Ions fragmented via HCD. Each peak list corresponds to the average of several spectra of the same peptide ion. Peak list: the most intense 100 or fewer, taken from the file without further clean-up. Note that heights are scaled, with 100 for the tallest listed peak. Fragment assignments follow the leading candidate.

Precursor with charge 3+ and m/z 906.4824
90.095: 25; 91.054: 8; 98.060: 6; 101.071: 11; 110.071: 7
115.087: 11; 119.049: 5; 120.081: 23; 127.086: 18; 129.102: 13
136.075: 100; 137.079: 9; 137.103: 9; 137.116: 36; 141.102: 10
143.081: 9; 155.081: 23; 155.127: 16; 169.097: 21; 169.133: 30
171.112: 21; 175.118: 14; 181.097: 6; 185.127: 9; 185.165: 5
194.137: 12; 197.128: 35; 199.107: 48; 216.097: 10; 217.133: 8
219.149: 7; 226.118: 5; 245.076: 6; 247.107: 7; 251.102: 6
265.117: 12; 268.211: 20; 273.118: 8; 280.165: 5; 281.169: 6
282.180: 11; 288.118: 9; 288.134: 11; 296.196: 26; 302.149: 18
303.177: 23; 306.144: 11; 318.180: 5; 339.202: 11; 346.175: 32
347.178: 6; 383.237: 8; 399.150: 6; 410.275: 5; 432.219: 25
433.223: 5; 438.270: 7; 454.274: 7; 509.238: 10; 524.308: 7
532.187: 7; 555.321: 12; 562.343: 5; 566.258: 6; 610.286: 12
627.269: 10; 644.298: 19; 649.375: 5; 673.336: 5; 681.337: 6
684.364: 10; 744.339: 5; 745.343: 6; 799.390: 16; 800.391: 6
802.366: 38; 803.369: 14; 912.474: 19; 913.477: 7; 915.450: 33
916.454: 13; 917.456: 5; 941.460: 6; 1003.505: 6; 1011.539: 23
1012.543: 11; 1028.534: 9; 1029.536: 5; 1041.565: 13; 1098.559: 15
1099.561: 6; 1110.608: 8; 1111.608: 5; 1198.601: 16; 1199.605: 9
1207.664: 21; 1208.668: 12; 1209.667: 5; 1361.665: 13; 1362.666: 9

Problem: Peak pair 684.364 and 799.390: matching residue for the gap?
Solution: Delta = 115.026; match: aspartate (D) (residue mass 115.027).

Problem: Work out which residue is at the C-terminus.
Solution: Lysine (K).

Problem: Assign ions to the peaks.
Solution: 155.127 [y1] | 268.211 [y2] | 383.237 [y3] | 454.274 [y4] | 555.321 [y5] | 684.364 [y6] | 799.390 [y7] | 912.474 [y8] | 1207.664 [y11] | 143.081 [b2] | 306.144 [b3] | 673.336 [b7] | 1011.539 [b11] | 1110.608 [b12] | 137.116 [y1-18] | 288.134 [b3-18] | 115.087 [a2] | 273.118 [internal GNT] | 281.169 [internal SGK[Label:13C(6)15N(2)]] | 282.180 [internal PAI] | 288.118 [internal TAD] | 296.196 [internal PVV] | 339.202 [internal PAIG] | 438.270 [internal PAIGV] | 524.308 [internal PVVID] | 136.075 [immonium Y] | 137.079 [immonium Y isotope] | 800.391 [y7 isotope] | 913.477 [y8 isotope] | 1012.543 [b11 isotope] | 1111.608 [b12 isotope] | 1208.668 [y11 isotope] | 1209.667 [y11 2nd isotope]

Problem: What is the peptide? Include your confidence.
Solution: AAYSSGK[Label:13C(6)15N(2)]PAIGVGAGNTPVVIDETADIK[Label:13C(6)15N(2)], probability 99%

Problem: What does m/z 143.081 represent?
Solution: m/z 143.081 represents b2, namely the first 2 residues (AA), charge 1+.

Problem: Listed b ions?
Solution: b2, b3, b7, b11 and b12.